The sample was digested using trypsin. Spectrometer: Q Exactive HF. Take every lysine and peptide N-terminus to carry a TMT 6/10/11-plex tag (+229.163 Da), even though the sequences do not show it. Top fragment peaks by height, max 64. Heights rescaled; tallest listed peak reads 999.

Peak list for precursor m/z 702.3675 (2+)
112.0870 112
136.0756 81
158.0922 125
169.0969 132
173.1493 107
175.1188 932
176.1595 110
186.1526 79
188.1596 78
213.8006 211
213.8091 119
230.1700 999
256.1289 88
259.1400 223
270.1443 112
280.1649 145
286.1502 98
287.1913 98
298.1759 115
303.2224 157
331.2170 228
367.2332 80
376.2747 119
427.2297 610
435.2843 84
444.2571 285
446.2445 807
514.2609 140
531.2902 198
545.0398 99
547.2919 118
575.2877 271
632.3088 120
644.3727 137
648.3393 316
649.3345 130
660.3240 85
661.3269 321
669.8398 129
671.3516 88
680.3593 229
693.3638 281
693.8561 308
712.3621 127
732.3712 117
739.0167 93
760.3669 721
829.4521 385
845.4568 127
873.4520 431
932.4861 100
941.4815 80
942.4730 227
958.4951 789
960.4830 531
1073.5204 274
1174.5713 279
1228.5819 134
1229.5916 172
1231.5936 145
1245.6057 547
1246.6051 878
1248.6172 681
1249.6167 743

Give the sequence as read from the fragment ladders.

The neutral mass of the precursor (m/z 702.3675, 2+) is 1402.720 Da.

y ladder (C-terminus first), start = water + proton (19.018):
y1 175.1188: +156.1010 = R
y? 444.2571: +269.1383 = an unread stretch
y? 531.2902: +87.0331 = S
y? 644.3727: +113.0825 = L/I
y? 829.4521: +185.0794 = tentatively A + N, or G + Q, order unknown
y? 958.4951: +129.0430 = E
y? 1073.5204: +115.0253 = D
Remainder from the last y ion to MH+: 330.21 = T with the terminal +229.16

b series, read from the N-terminus, starting from a proton (1.007):
b1 331.2170: +330.2097 = T with the terminal +229.16
b2 446.2445: +115.0275 = D
b3 575.2877: +129.0432 = E
b4 632.3088: +57.0211 = G
b5 760.3669: +128.0581 = Q
b6 873.4520: +113.0851 = L/I
b7 960.4830: +87.0310 = S

Combined: TDEGQLS[269.1383 Da]R. These steps give only the mass of each gap. Each L may be isoleucine.

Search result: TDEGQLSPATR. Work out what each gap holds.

269.1383 = PAT (calculated 269.138)
Calculated mass 1402.726 Da; observed 1402.720 Da.

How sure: 99%
Ions assigned: immonium R-NH3 at 112.0870, y1-NH3 at 158.0922, internal-PA at 169.0969, y1 at 175.1188, tag ion at 230.1700, internal-SPA at 256.1289, y2-NH3 at 259.1400, internal-PAT at 270.1443, internal-LSP-H2O at 280.1649, internal-LSP at 298.1759, a1 at 303.2224, b1 at 331.2170, y4-NH3 at 427.2297, y4 at 444.2571, b2 at 446.2445, y5-NH3 at 514.2609, y5 at 531.2902, a3 at 547.2919, b3 at 575.2877, b4 at 632.3088, y6 at 644.3727, p-H2O(2+) at 693.3638, p-NH3(2+) at 693.8561, a5 at 732.3712, b5 at 760.3669, y8 at 829.4521, a6 at 845.4568, b6 at 873.4520, a7 at 932.4861, b7-H2O at 942.4730, y9 at 958.4951, b7 at 960.4830, y10 at 1073.5204